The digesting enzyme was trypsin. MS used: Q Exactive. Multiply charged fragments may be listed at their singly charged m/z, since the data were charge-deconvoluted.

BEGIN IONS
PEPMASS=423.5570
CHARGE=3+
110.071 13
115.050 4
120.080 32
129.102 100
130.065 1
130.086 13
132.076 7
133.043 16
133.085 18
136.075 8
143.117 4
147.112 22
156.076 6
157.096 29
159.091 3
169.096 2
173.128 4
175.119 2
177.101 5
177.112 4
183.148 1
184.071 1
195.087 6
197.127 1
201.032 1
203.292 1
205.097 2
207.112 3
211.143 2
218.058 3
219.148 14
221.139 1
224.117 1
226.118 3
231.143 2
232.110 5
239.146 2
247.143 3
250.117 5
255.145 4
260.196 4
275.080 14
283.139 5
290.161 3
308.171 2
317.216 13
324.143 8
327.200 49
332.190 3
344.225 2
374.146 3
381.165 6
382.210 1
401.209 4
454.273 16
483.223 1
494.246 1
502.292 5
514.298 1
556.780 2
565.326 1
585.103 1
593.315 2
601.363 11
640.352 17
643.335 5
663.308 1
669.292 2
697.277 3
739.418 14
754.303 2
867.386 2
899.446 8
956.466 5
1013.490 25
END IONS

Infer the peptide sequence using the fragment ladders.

The precursor sits at m/z 423.5570 with charge 3+, so the neutral mass is 1267.649 Da.

y series, C-terminal end first, starting from the mass of water plus a proton (19.018):
y1 147.112: +128.094 = K
y2 260.196: +113.084 = L/I
y3 317.216: +57.020 = G
y4 454.273: +137.057 = H
y5 640.352: +186.079 = W
y6 739.418: +99.066 = V
y7 899.446: +160.028 = C(+57.02)
y8 956.466: +57.020 = G
y9 1013.490: +57.024 = G
Subtract the last y ion from the whole peptide (MH+): 255.17 = a gap, perhaps R + V

These steps get as far as <255.17>GGC[Carbamidomethyl]VWHGLK, leaving the gaps open. Mass does not tell L from I, so L stands for either.

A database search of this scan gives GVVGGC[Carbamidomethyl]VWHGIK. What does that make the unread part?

GVV accounts for the 255.17 gap (calc. 255.158).
Total: 1267.650 Da calculated, 1267.649 Da from the precursor.

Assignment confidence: confident
Labelled peaks: 147.112: y1, 260.196: y2, 317.216: y3, 454.273: y4, 640.352: y5, 739.418: y6, 899.446: y7, 956.466: y8, 1013.490: y9, 556.780: y10++, 157.096: b2, 130.086: y1-NH3, 129.102: a2, 115.050: int(GG), 195.087: int(HG), 218.058: int(GC[Carbamidomethyl]), 275.080: int(GGC[Carbamidomethyl]), 308.171: int(HGI), 324.143: int(WH), 374.146: int(VGGC[Carbamidomethyl]), 381.165: int(WHG), 494.246: int(WHGI), 110.071: imm(H), 133.043: imm(C(cam)), 159.091: imm(W)